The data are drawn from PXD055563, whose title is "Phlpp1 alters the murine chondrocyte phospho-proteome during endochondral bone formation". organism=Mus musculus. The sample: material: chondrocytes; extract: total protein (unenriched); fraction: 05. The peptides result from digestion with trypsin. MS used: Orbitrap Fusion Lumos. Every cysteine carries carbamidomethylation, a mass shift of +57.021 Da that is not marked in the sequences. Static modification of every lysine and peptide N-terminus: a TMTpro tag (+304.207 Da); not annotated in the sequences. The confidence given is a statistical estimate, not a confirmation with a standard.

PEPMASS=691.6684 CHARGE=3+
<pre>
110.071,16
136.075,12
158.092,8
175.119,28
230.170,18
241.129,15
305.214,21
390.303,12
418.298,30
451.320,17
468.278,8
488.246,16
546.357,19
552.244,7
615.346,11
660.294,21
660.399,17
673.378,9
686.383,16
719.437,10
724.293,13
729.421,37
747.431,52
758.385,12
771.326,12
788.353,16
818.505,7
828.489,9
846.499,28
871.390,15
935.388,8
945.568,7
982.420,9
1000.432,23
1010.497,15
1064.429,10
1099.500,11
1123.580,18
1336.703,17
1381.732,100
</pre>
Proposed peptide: IQGGSVVEM(ox)QGDEM(ox)TR
Assignment confidence: confident, 99%
Modified residues: oxidation on M9 and oxidation on M14
Formula: C77[13C]7H142N22[15N]2O32S2
Calculated mass: 2071.9839 Da
Share of listed intensity explained: 51%
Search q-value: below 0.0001
Source protein: Isocitrate dehydrogenase [NADP] cytoplasmic (Idh1, O88844)
Taxon: Mus musculus
Residues the ladder does not order: E8-Q10, G11-D12, E13-T15
Interpreted peaks:
- 747.431: b_5
- 729.421: b_5-18
- 418.298: b_1
- 175.119: y_1
- 846.499: b_6
- 660.294: y_6-64
- 305.214: intact tag
- 546.357: b_2
- 660.399: b_4
- 788.353: y_7-64
- 488.246: y_4-64
- 724.293: y_6
- 390.303: a_1
- 1064.429: y_9-64
- 719.437: a_5
- 828.489: b_6-18
- 158.092: y_1-17
- 935.388: y_8-64
- 945.568: b_7
- 552.244: y_4
- 818.505: a_6